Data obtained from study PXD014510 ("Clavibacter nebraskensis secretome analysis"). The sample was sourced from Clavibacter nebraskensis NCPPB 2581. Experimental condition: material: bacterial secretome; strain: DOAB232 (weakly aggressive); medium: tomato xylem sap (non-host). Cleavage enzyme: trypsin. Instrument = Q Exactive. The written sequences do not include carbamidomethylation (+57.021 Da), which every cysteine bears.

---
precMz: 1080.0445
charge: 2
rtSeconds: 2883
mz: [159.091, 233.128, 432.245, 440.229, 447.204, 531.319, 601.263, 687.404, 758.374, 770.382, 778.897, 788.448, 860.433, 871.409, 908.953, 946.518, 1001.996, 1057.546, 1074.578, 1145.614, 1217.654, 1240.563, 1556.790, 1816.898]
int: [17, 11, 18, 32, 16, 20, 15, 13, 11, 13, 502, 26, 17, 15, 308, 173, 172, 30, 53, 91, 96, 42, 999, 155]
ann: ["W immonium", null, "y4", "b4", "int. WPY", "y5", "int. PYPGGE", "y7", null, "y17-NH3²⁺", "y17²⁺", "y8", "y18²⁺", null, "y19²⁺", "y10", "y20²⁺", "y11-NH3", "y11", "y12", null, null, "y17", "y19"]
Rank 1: GVWPYPGGEAAQGTTGVVDAVK
Reliability: 99%
Runners-up: none
Mods: none
Chemical formula: C97H147N25O31
Calculated mass: 2158.0695 Da
Mass error: +2.3 ppm
Explained intensity: 94%
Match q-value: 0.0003
Source protein: Phosphate-binding protein (pstS, A0AAI8ZK21)
Protein positions: 212-233
Organism: Clavibacter nebraskensis
Neutral mass: 2158.074 Da
Residues the ladder does not order: G1-V2, P6-A10, G13-T14, G16-V17, D19-K22